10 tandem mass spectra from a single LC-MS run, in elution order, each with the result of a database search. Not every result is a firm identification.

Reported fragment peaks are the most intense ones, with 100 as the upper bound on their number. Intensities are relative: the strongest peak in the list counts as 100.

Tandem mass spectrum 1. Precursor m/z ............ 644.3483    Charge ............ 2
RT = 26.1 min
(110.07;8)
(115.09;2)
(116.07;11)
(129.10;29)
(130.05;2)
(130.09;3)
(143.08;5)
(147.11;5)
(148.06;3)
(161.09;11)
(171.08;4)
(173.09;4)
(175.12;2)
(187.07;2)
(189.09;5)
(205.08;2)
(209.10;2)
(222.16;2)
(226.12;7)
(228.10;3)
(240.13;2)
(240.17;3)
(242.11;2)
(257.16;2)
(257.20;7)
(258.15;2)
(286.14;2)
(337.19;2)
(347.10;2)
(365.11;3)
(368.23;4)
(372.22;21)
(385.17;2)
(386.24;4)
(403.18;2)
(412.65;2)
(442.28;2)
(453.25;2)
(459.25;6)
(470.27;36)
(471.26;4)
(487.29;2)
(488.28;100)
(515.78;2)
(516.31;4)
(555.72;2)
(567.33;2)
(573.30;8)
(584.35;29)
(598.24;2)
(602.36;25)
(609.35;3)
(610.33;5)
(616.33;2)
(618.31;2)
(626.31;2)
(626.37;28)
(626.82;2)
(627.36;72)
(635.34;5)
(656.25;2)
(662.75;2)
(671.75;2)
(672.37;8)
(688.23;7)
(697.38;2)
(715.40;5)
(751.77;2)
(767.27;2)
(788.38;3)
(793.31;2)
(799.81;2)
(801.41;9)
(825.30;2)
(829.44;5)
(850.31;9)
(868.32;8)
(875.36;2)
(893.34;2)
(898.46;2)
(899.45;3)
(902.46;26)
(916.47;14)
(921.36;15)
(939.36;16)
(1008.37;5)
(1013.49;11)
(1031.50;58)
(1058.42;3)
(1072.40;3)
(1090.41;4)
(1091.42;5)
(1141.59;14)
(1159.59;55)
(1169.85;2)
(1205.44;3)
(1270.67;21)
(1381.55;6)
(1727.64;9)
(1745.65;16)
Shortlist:
#1 KKETEVNSPQK, probability 99%
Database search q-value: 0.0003
Ions assigned: 147.11 y1; 372.22 y3; 459.25 y4; 573.30 y5; 672.37 y6; 801.41 y7; 902.46 y8; 1031.50 y9; 1159.59 y10; 257.20 b2; 386.24 b3; 616.33 b5; 715.40 b6; 829.44 b7; 916.47 b8; 1141.59 b10; 129.10 y1-18; 130.09 y1-17; 257.16 y2-18; 258.15 y2-17; 1013.49 y9-18; 240.17 b2-17; 368.23 b3-18; 697.38 b6-18; 898.46 b8-18; 899.45 b8-17; 635.34 precursor-18^2+

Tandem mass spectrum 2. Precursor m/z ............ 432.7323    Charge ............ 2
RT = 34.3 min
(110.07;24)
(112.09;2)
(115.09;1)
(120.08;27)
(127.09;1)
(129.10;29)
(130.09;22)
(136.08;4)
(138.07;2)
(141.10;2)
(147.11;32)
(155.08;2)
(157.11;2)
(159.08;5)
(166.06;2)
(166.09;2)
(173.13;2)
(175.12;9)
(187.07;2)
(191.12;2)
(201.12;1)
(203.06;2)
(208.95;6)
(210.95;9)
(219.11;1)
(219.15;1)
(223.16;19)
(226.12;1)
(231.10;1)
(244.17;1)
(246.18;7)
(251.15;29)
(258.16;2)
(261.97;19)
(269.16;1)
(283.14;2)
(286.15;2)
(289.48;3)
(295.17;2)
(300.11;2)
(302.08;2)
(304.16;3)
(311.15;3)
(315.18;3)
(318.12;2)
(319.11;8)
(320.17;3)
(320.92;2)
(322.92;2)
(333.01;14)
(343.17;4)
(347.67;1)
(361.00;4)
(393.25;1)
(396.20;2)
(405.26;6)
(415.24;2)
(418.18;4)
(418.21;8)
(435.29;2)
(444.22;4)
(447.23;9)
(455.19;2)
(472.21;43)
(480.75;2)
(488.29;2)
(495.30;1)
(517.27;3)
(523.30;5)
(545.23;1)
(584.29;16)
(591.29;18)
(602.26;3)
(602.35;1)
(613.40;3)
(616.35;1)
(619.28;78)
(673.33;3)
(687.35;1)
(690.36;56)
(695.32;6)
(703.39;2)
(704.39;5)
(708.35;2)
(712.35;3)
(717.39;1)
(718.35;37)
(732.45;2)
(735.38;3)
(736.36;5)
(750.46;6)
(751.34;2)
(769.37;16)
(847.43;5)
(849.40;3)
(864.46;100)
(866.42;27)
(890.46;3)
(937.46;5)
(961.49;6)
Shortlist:
#1 RGEEFVK, probability 98%
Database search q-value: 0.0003
Ions assigned: 147.11 y1; 246.18 y2; 393.25 y3; 708.35 y6; 343.17 b3; 472.21 b4; 619.28 b5; 718.35 b6; 129.10 y1-18; 130.09 y1-17; 455.19 b4-17; 602.26 b5-17; 315.18 a3; 444.22 a4; 591.29 a5; 690.36 a6; 864.46 precursor; 112.09 Imm-R-17; 120.08 Imm-F

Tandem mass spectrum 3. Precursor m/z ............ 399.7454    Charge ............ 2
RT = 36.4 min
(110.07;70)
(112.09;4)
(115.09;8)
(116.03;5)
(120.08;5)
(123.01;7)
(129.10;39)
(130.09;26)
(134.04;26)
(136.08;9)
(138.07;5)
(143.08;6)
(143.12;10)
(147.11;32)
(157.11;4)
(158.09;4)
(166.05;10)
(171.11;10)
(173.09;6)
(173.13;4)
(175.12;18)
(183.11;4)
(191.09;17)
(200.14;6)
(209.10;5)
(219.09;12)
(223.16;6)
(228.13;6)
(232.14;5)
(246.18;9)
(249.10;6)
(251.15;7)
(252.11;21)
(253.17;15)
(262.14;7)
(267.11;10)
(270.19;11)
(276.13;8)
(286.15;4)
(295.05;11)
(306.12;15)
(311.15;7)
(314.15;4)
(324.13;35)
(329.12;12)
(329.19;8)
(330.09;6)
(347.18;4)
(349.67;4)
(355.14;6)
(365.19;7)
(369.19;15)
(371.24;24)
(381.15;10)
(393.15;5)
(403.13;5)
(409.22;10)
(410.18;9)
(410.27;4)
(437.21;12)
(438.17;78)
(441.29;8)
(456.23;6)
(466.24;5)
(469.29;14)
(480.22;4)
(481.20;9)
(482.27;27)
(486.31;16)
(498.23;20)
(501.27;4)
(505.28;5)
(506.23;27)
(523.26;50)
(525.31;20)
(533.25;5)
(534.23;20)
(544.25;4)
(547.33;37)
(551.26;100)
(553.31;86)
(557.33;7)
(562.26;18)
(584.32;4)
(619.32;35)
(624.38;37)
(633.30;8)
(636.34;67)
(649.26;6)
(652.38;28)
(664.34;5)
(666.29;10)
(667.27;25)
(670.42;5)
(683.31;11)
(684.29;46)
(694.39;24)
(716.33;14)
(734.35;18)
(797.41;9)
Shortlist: no confident match

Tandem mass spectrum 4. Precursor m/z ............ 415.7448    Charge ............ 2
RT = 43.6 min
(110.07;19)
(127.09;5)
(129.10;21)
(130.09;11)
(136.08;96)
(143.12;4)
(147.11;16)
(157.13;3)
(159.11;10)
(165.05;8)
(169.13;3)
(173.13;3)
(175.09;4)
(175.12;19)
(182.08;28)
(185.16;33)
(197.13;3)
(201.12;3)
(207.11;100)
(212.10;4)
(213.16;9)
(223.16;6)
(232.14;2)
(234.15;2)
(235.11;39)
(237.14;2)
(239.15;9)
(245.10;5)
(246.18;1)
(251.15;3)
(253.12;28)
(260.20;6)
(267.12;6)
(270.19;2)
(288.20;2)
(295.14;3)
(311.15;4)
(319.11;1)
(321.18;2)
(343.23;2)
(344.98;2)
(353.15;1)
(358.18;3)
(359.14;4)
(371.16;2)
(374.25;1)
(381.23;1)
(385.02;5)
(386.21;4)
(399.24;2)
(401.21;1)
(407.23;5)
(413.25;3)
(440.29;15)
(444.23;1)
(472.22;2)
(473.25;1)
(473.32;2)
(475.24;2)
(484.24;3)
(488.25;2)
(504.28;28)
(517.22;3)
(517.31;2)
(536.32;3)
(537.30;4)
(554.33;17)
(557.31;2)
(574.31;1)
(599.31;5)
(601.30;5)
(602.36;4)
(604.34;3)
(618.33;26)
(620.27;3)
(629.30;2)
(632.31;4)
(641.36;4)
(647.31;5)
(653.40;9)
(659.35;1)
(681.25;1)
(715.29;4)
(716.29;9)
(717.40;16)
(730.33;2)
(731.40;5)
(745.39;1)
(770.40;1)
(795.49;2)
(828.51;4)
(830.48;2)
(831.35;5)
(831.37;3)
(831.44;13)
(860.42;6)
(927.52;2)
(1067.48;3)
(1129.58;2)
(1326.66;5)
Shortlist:
#1 IVNPM[Oxidation]IK, probability 98%
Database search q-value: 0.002
Ions assigned: 147.11 y1; 260.20 y2; 407.23 y3; 504.28 y4; 618.33 y5; 717.40 y6; 213.16 b2; 129.10 y1-18; 130.09 y1-17; 343.23 y3-64; 440.29 y4-64; 554.33 y5-64; 601.30 y5-17; 653.40 y6-64; 185.16 a2; 830.48 precursor

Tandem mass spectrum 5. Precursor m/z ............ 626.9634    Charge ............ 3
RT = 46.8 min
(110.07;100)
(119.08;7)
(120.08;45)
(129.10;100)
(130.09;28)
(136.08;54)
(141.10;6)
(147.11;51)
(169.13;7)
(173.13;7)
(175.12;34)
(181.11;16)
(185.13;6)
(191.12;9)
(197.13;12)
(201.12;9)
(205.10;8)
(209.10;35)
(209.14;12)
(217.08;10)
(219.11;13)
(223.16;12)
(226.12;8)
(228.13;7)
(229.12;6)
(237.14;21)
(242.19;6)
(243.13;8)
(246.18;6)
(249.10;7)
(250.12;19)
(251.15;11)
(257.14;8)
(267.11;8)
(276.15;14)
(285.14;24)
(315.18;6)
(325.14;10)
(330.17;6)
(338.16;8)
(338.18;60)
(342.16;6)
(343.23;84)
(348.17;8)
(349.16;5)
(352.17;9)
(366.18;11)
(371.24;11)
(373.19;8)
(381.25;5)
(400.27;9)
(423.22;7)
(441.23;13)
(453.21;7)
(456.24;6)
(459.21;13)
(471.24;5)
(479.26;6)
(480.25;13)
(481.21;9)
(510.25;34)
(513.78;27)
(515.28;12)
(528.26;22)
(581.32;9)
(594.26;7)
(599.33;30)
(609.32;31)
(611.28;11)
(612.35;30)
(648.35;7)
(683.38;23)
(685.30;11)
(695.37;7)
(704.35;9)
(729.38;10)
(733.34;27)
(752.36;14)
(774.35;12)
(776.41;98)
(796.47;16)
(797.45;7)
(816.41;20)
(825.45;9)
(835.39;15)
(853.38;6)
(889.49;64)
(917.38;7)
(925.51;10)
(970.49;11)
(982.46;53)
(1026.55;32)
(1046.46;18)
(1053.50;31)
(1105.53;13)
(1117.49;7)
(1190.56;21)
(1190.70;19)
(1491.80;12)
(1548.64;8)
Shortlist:
#1 KGFYDYSEGKDEEAIK, probability 90%
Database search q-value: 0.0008
Ions assigned: 147.11 y1; 704.35 y6; 1105.53 y10; 611.28 b5; 774.35 b6; 1548.64 b13; 129.10 y1-18; 130.09 y1-17; 242.19 y2-18; 315.18 b3-18; 594.26 b5-17; 120.08 Imm-F; 136.08 Imm-Y

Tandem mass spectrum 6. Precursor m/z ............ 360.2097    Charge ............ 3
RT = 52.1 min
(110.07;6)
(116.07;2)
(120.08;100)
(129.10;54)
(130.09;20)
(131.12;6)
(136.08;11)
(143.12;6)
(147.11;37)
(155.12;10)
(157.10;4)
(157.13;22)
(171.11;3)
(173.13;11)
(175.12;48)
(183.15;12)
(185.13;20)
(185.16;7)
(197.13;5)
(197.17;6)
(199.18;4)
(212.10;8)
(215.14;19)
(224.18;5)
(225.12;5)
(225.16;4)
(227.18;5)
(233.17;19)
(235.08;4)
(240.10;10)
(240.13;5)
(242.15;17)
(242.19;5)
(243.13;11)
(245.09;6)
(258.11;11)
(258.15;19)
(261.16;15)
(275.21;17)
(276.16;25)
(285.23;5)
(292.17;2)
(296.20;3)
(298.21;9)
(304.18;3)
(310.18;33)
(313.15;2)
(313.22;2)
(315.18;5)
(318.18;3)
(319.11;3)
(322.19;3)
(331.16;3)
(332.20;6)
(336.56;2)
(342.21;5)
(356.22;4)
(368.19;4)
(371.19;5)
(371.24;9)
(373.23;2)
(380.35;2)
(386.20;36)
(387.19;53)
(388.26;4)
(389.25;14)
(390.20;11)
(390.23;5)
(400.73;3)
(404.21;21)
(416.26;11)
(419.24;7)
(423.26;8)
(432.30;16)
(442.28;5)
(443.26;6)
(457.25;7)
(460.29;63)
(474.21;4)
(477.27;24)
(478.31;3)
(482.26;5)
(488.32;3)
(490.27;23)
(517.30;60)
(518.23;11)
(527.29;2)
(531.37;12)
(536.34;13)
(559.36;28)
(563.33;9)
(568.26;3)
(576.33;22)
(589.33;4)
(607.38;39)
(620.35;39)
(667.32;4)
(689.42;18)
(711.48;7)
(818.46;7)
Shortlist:
#1 FLELVSDKK, probability 99%
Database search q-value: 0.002
Ions assigned: 147.11 y1; 275.21 y2; 390.23 y3; 477.27 y4; 576.33 y5; 689.42 y6; 818.46 y7; 261.16 b2; 390.20 b3; 129.10 y1-18; 130.09 y1-17; 400.73 y7-18^2+; 233.17 a2; 313.15 internal SDK-18; 331.16 internal SDK; 356.22 internal LEL; 120.08 Imm-F

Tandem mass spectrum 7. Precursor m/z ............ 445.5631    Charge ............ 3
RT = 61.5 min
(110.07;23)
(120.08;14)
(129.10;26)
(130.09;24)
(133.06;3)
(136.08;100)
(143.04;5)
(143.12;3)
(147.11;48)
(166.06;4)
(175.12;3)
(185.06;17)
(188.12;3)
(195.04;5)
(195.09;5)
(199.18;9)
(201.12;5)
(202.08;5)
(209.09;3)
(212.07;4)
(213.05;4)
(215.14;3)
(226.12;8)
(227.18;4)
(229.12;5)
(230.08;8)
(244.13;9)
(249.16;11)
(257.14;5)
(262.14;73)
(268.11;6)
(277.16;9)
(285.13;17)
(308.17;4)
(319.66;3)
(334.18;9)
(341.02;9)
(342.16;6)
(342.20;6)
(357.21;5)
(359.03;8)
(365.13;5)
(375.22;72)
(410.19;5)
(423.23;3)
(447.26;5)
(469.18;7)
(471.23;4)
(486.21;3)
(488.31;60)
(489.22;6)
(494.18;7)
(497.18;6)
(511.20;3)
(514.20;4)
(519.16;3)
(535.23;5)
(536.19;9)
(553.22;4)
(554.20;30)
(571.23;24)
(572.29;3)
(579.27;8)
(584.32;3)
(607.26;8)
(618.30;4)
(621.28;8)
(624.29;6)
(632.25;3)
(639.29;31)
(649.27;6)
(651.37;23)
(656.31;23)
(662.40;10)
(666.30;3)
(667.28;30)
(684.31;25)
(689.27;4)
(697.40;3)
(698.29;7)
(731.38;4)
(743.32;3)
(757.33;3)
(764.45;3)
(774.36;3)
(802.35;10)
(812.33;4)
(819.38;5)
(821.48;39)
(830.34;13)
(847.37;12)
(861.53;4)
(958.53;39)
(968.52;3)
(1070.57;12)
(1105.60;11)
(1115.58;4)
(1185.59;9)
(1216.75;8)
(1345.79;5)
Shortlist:
#1 DNFHGLYLLDK, probability 99%
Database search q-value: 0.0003
Ions assigned: 147.11 y1; 262.14 y2; 375.22 y3; 188.12 y3^2+; 488.31 y4; 651.37 y5; 764.45 y6; 821.48 y7; 958.53 y8; 1105.60 y9; 230.08 b2; 514.20 b4; 571.23 b5; 684.31 b6; 847.37 b7; 129.10 y1-18; 130.09 y1-17; 244.13 y2-18; 357.21 y3-18; 212.07 b2-18; 213.05 b2-17; 497.18 b4-17; 553.22 b5-18; 554.20 b5-17; 666.30 b6-18; 667.28 b6-17; 830.34 b7-17; 202.08 a2; 486.21 a4; 656.31 a6; 819.38 a7; 195.09 internal HG; 199.18 internal LL-28; 201.12 internal LD-28; 227.18 internal LL; 229.12 internal LD; 249.16 internal LY-28; 257.14 internal FH-28; 277.16 internal LY; 285.13 internal FH; 308.17 internal HGL; 334.18 internal GLY; 342.16 internal FHG; 342.20 internal LLD; 447.26 internal GLYL; 471.23 internal HGLY; 110.07 Imm-H; 120.08 Imm-F; 136.08 Imm-Y

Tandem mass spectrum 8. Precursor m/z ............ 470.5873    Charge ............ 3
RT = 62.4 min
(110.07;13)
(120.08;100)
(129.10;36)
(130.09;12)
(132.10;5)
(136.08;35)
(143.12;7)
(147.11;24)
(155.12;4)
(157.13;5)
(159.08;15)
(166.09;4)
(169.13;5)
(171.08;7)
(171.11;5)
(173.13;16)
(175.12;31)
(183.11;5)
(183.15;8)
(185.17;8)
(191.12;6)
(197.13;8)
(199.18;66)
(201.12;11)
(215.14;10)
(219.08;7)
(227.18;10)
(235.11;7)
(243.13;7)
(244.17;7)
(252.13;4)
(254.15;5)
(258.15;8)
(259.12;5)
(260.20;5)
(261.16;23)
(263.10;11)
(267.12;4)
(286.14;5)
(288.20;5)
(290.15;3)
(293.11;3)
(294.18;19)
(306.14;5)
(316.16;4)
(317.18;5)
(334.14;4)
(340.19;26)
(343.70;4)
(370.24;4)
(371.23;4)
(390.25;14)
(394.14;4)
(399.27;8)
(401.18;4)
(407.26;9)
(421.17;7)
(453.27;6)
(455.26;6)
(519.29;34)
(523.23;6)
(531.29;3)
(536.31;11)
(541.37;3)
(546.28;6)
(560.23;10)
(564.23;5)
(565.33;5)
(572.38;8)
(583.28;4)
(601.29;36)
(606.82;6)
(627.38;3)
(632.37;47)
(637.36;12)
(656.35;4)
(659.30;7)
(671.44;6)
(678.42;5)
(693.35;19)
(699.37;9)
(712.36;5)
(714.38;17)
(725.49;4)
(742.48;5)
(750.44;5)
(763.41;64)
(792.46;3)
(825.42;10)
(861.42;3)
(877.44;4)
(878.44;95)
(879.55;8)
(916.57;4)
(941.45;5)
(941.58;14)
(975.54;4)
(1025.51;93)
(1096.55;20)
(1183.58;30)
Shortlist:
#1 LISAFDMLESKR, probability 99%
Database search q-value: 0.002
Ions assigned: 175.12 y1; 390.25 y3; 519.29 y4; 632.37 y5; 763.41 y6; 878.44 y7; 1025.51 y8; 1096.55 y9; 1183.58 y10; 227.18 b2; 861.42 y7-17; 583.28 y10-18^2+; 199.18 a2; 159.08 internal SA; 173.13 internal IS-28; 183.11 internal IS-18; 201.12 internal IS; 215.14 internal LE-28; 235.11 internal FD-28; 243.13 internal LE; 263.10 internal FD; 306.14 internal SAF; 334.14 internal AFD; 394.14 internal FDM; 421.17 internal SAFD; 120.08 Imm-F

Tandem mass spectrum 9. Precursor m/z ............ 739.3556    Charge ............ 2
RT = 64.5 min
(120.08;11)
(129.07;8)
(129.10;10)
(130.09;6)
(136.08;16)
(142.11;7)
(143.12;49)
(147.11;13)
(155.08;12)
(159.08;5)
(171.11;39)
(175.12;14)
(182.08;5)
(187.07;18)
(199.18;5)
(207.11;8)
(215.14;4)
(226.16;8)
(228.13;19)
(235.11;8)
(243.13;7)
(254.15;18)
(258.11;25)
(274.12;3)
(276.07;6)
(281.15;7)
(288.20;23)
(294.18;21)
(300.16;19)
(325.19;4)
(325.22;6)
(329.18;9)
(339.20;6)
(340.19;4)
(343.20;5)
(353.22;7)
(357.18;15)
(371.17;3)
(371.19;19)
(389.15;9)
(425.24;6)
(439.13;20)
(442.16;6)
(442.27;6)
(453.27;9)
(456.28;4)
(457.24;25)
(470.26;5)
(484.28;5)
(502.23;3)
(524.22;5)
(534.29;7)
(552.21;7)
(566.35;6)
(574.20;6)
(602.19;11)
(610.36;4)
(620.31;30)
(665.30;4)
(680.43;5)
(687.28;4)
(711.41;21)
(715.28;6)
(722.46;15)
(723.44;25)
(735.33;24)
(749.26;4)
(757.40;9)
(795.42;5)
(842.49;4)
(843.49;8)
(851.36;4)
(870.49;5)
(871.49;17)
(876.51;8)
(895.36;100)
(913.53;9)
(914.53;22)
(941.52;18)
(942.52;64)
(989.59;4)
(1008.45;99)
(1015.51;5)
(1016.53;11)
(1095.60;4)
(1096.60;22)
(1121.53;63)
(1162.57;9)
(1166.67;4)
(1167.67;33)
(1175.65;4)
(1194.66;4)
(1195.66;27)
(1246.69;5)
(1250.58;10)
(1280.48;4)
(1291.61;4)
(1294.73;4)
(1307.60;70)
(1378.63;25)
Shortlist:
#1 VAGELLC[Carbamidomethyl]DYYFK, probability 99%
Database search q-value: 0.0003
Ions assigned: 147.11 y1; 294.18 y2; 457.24 y3; 620.31 y4; 735.33 y5; 895.36 y6; 1008.45 y7; 1121.53 y8; 1250.58 y9; 1307.60 y10; 1378.63 y11; 171.11 b2; 228.13 b3; 357.18 b4; 470.26 b5; 129.10 y1-18; 130.09 y1-17; 143.12 a2; 329.18 a4; 442.27 a5; 129.07 internal AG; 159.08 internal GE-28; 187.07 internal GE; 215.14 internal EL-28; 243.13 internal EL; 258.11 internal AGE; 274.12 internal LC[Carbamidomethyl]; 276.07 internal C[Carbamidomethyl]D; 300.16 internal GEL; 371.19 internal AGEL; 389.15 internal LC[Carbamidomethyl]D; 439.13 internal C[Carbamidomethyl]DY; 442.16 internal DYY; 502.23 internal LLC[Carbamidomethyl]D; 552.21 internal LC[Carbamidomethyl]DY; 602.19 internal C[Carbamidomethyl]DYY; 120.08 Imm-F; 136.08 Imm-Y

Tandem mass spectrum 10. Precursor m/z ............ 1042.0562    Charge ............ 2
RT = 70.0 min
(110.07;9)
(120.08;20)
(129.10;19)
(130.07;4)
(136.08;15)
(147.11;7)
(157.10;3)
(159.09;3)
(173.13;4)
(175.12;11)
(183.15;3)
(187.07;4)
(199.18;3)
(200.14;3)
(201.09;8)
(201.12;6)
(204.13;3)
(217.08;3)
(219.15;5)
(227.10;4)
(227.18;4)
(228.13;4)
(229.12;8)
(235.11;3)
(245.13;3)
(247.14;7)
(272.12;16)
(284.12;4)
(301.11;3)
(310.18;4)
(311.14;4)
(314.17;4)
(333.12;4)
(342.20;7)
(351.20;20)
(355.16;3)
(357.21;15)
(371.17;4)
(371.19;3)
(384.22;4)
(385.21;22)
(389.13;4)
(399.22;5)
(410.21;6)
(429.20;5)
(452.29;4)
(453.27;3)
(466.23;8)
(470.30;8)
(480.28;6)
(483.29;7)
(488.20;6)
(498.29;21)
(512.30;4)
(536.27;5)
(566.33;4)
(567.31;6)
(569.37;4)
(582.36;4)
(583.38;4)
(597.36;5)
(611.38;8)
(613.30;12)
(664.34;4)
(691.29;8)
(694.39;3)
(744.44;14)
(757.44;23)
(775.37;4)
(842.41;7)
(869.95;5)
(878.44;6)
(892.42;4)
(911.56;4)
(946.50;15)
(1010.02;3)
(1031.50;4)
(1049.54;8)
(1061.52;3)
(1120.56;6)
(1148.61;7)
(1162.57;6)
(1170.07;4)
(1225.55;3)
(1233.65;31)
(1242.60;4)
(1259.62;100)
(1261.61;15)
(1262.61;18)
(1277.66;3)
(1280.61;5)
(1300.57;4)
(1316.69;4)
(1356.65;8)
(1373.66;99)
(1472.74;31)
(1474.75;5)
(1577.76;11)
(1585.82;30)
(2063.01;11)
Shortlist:
#1 GVDLILVNPTDSDAVVNSVR, probability 99%
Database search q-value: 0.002
Ions assigned: 175.12 y1; 744.44 y7; 946.50 y9; 1061.52 y10; 1162.57 y11; 1259.62 y12; 1373.66 y13; 1472.74 y14; 1585.82 y15; 157.10 b2; 272.12 b3; 385.21 b4; 498.29 b5; 611.38 b6; 1242.60 y12-17; 1356.65 y13-17; 480.28 b5-18; 129.10 a2; 357.21 a4; 470.30 a5; 583.38 a6; 187.07 internal DA; 199.18 internal LI-28; 201.12 internal DL-28; 217.08 internal TD; 227.18 internal LI; 229.12 internal DL; 342.20 internal DLI; 384.22 internal AVVN; 389.13 internal DSDA

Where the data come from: Digestion was done with trypsin. Run on Orbitrap Exploris 480.